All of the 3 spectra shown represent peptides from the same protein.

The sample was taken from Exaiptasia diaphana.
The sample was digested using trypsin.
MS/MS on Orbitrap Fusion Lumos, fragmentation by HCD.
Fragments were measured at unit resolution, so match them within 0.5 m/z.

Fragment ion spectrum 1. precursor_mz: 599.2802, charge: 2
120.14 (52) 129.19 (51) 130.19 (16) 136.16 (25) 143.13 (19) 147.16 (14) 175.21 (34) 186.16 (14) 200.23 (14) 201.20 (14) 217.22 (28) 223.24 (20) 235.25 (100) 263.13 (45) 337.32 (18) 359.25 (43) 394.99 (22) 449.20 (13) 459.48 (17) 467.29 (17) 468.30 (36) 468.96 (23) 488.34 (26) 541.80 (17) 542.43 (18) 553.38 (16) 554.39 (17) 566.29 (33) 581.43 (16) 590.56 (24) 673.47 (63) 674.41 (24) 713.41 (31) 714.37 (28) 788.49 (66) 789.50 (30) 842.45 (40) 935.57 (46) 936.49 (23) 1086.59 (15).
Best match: DFFDGKEPSR
Probability correct: 0.99
What each peak is: 175.21 y1; 359.25 y3; 488.34 y4; 673.47 y6; 337.32 y6^2; 788.49 y7; 394.99 y7^2; 935.57 y8; 468.30 y8^2; 541.80 y9^2; 263.13 b2; 459.48 y8-H2O^2; 235.25 a2; 590.56 precursor-H2O^2; 120.14 immonium F; 674.41 y6 13C; 789.50 y7 13C

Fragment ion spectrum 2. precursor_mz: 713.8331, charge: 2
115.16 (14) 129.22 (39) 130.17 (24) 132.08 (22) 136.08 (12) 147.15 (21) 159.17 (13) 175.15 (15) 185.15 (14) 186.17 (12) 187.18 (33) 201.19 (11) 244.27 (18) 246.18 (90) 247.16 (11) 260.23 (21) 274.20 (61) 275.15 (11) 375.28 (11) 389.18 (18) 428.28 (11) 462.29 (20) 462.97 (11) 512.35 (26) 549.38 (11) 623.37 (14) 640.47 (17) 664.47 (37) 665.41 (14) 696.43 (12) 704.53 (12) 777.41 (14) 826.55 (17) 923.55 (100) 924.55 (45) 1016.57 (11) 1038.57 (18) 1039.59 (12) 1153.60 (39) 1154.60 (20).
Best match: SWDDPSVQHDLK
Probability correct: 0.99
What each peak is: 147.15 y1; 260.23 y2; 375.28 y3; 512.35 y4; 640.47 y5; 826.55 y7; 923.55 y8; 462.29 y8^2; 1038.57 y9; 1153.60 y10; 274.20 b2; 389.18 b3; 129.22 y1-H2O; 623.37 y5-NH3; 246.18 a2; 159.17 immonium W; 924.55 y8 13C; 1039.59 y9 13C; 1154.60 y10 13C

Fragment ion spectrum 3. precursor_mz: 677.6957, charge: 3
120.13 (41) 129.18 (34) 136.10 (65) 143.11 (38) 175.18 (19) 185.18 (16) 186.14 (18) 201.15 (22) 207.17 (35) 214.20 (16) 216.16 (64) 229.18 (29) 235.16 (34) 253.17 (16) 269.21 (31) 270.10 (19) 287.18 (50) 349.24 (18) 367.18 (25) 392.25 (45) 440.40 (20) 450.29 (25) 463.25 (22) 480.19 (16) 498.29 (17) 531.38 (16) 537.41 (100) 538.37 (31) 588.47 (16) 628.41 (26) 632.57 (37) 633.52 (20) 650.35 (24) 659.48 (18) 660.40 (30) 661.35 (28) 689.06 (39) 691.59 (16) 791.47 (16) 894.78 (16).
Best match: DNHLLGKFDLNNIPPAPR
Probability correct: 0.99
What each peak is: 175.18 y1; 440.40 y4; 537.41 y5; 269.21 y5^2; 367.18 b3; 480.19 b4; 531.38 b14^3; 349.24 b3-H2O; 463.25 b4-NH3 or b8^2; 650.35 y6 or b6; 691.59 y12^2 or b12^2; 120.13 immonium F; 538.37 y5 13C

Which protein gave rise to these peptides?
Uncharacterized protein (A0A913YB00).

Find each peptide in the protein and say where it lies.
SWDDPSVQHDLK (113-124), DFFDGKEPSR (387-396), DNHLLGKFDLNNIPPAPR (485-502).

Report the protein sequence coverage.
6% of the protein: 40 of 676 residues.